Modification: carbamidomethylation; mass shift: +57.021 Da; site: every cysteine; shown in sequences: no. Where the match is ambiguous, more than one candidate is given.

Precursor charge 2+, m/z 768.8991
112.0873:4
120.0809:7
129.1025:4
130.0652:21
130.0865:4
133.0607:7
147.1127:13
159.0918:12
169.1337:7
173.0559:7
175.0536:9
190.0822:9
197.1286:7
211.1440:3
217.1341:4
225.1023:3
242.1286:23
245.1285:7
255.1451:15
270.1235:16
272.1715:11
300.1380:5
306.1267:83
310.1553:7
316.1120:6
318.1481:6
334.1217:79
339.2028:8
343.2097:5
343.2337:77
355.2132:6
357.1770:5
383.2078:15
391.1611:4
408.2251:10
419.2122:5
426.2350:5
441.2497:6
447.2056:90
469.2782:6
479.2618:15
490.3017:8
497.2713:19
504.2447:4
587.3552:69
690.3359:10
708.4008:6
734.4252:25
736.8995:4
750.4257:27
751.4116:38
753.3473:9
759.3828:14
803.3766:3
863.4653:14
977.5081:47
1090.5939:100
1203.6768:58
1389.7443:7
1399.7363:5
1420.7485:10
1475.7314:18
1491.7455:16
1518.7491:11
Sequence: M[+15.9949]WILNEFPFPVK (prob. 0.99)
Elemental formula: C76H109N15O17S; Monoisotopic mass: 1535.7847 Da; Explained intensity: 68%; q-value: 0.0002; Source protein: Uncharacterized protein (NVIE_027290, A0A060HPE4); Precursor neutral mass: 1535.784 Da; Residues whose order the peaks leave open: P10-V11
Fragment assignments: 120.0809 = immonium F | 129.1025 = y1-H2O | 130.0865 = y1-NH3 | 147.1127 = y1 | 159.0918 = immonium W | 169.1337 = internal PV-CO | 197.1286 = internal PV | 217.1341 = internal FP-CO | 245.1285 = internal FP | 270.1235 = b2-CH4SO | 306.1267 = a2 | 316.1120 = b2-H2O | 334.1217 = b2 | 343.2337 = y3 | 357.1770 = internal LNE | 383.2078 = b3-CH4SO | 391.1611 = internal NEF | 419.2122 = a3 | 441.2497 = internal PFPV | 447.2056 = b3 | 490.3017 = y4 | 504.2447 = internal LNEF | 587.3552 = y5 | 734.4252 = y6 | 736.8995 = precursor-CH4SO++ | 803.3766 = b6 | 863.4653 = y7 | 977.5081 = y8 | 1090.5939 = y9 | 1203.6768 = y10 | 1389.7443 = y11

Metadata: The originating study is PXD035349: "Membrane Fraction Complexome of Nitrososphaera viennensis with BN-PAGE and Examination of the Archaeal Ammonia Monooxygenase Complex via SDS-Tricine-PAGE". Organism: Nitrososphaera viennensis EN76. Experimental condition: strain: EN76; material: membrane fraction; medium: freshwater medium with ammonium chloride and pyruvate; setting: continuous bioreactor culture; extract: n-dodecyl-beta-D-maltoside solubilised membrane proteins, gel bands. Protease used: trypsin. Recorded on Q Exactive HF. Processing: isotope clusters collapsed and converted to charge 1; other peaks left as measured.